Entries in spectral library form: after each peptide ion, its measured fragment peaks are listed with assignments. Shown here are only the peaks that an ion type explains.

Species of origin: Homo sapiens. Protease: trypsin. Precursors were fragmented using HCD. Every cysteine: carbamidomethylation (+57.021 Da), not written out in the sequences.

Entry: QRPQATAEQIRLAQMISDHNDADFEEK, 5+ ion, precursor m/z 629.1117
101.072	21	a1+
102.056	53	imm. E
104.053	20	imm. M
110.072	33	imm. H
120.081	96	imm. F
129.103	75	y1-H2O+
130.087	37	y1-NH3+
147.113	83	y1+
173.092	25	int(AT)
173.129	18	int(IS-CO)
201.087	17	int(AE)
201.124	30	int(IS)
255.643	18	b4++
258.146	36	y2-H2O+
276.156	42	y2+
277.119	24	int(FE)
332.682	23	b6-H2O++
333.176	21	b6-NH3++
368.199	25	b7-H2O++
510.278	26	b4+
552.269	32	y4+
552.738	21	y9++
564.287	21	b5-NH3+
581.315	26	b5+
625.509	71	precursor-H2O^5
625.706	77	precursor-NH3^5
625.907	100	precursor-NH3^5 isotope
626.107	46	precursor-NH3^5 2nd isotope
653.764	34	y11++
710.300	29	y12++
711.342	39	y18+++
732.398	21	b13++
754.021	48	y19+++
797.049	59	y20+++
820.725	70	y21+++
878.079	17	y23+++
Chance of being right: 0.99

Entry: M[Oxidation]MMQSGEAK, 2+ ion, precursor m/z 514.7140
129.102	42	y1-H2O+
130.086	22	y1-NH3+
147.113	35	y1+
187.071	6	int(GE)
200.139	12	y2-H2O+
215.085	14	b2-CH4SO+
216.098	5	int(QS)
218.150	68	y2+
251.088	10	a2+
258.108	8	int(GEA)
260.106	15	int(MQ)
274.103	15	int(SGE)
279.083	44	b2+
329.182	8	y3-H2O+
345.141	8	int(SGEA)
346.125	25	b3-CH4SO+
347.192	9	y3+
402.162	11	int(QSGE)
404.214	25	y4+
410.123	29	b3+
473.236	5	y5-H2O+
482.714	19	precursor-CH4SO++
491.246	69	y5+
601.294	19	y6-H2O+
602.277	49	y6-NH3+
619.304	52	y6+
747.281	6	b7-CH4SO+
750.345	100	y7+
881.385	27	y8+
Chance of being right: 0.95